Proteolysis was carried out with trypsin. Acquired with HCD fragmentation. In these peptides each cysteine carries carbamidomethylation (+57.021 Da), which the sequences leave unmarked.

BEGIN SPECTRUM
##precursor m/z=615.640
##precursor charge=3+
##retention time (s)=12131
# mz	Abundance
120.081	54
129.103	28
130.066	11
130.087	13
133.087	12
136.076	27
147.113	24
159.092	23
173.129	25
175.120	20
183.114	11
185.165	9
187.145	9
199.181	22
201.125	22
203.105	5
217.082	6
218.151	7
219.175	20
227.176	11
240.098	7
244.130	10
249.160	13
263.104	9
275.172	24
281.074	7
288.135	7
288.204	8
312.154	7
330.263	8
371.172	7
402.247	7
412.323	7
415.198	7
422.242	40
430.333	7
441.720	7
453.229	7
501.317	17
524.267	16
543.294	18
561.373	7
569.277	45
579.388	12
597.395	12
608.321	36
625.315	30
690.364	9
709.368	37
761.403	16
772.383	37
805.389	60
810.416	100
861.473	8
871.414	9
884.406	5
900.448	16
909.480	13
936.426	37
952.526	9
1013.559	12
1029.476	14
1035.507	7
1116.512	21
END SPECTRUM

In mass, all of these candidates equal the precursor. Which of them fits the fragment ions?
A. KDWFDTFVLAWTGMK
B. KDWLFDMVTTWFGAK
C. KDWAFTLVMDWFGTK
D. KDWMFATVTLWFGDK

KDWLFDMVTTWFGAK, labeled B. Matches (b and y ions) = 2 for A, 14 for B, 3 for C and 2 for D.

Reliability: secure, 99%
Ion assignments:
ion	m/z
imm(F)	120.08
y1-18	129.10
y1-17	130.09
y1	147.11
imm(W)	159.09
y2-17	201.13
internal TT	203.11
y2	218.15
b2	244.13
internal FD	263.10
y3	275.17
internal TW	288.14
internal DWL	415.20
y4	422.24
b4	543.29
y10-18^2	569.28
y5	608.32
b5	690.36
y6	709.37
b6	805.39
y7	810.42
y8	909.48
b7	936.43
b8	1035.51